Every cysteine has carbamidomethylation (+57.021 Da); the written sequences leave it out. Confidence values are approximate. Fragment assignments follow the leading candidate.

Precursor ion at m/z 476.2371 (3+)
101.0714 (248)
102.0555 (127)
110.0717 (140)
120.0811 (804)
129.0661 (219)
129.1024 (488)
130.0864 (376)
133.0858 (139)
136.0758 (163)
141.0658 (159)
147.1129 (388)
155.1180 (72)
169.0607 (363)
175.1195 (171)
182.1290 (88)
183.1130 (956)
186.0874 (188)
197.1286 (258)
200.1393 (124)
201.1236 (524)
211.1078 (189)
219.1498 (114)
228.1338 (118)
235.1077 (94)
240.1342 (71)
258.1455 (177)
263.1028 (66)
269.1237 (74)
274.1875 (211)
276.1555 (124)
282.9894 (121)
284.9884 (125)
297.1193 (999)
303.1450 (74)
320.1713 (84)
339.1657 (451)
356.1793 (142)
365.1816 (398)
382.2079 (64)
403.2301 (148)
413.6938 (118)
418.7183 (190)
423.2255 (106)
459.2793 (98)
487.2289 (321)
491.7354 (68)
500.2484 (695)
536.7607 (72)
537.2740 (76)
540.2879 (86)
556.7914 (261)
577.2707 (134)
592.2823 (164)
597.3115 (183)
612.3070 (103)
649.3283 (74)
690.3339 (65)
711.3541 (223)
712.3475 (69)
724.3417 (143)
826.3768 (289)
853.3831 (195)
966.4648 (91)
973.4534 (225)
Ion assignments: {"Imm-Q": 101.0714, "a1": 102.0555, "Imm-F": 120.0811, "y1-H2O": 129.1024, "y1-NH3": 130.0864, "Imm-Y": 136.0758, "y1": 147.1129, "b2-H2O": 169.0607, "y2-H2O": 258.1455, "y2": 276.1555, "b3-H2O": 297.1193, "y6 2+": 418.7183, "y3": 423.2255, "y7-NH3 2+": 491.7354, "y7 2+": 500.2484, "y8 2+": 556.7914, "internal-YRQE": 577.2707, "y9-NH3 2+": 612.3070, "y10 2+": 649.3283}
Suggested sequence: EGQIYRQEFEK (confident)
Mods: none | Elemental formula: C63H95N17O21 | Explained intensity: 42% | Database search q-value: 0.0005 | From protein: DNA gyrase subunit B (gyrB, P55992) | Location: 135-145 | Taxon: Helicobacter pylori | Order not shown by the fragments: G2-Q3, R6-E8
Probably co-isolated: EVQVFDNGHEVR (3+), giving y1 175.1195, y2 274.1875, y3 403.2301, y4 540.2879, y5 597.3115, y6 711.3541, y7 826.3768, y8 973.4534

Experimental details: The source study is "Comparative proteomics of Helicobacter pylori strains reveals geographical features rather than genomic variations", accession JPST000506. Conditions of this sample: organism: Helicobacter pylori. Cleavage enzyme: trypsin.